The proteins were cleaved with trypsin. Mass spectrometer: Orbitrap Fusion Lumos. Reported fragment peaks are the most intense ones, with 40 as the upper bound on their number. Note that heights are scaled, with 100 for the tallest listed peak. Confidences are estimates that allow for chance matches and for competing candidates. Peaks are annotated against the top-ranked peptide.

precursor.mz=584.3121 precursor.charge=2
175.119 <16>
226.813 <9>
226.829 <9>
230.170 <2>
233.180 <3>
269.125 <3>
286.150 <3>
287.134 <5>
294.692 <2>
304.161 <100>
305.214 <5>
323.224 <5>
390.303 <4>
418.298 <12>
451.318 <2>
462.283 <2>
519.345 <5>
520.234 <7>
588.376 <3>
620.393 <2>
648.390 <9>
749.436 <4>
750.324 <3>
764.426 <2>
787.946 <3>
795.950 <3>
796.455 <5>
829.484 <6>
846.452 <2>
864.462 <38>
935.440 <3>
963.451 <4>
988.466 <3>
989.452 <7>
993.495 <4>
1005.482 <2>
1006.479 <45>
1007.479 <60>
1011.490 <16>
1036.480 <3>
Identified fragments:
175.119	y1
304.161	y2
520.234	y4
750.324	y6
418.298	b1
519.345	b2
648.390	b3
749.436	b4
864.462	b5
993.495	b6
286.150	y2-H2O
287.134	y2-NH3
846.452	b5-H2O
390.303	a1
620.393	a3
305.214	cleaved tag
Peptide matches: {"[TMTpro]-LTETDQ[Deamidated]R": 0.99}
Mods: a TMTpro tag on the N-terminus and deamidation on Q6
Formula: C42[13C]7H83N11[15N]2O19
Calculated mass: 1166.6104 Da
Mass error: -0.6 ppm
Share of listed intensity explained: 52%
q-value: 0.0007
Precursor neutral mass: 1166.610 Da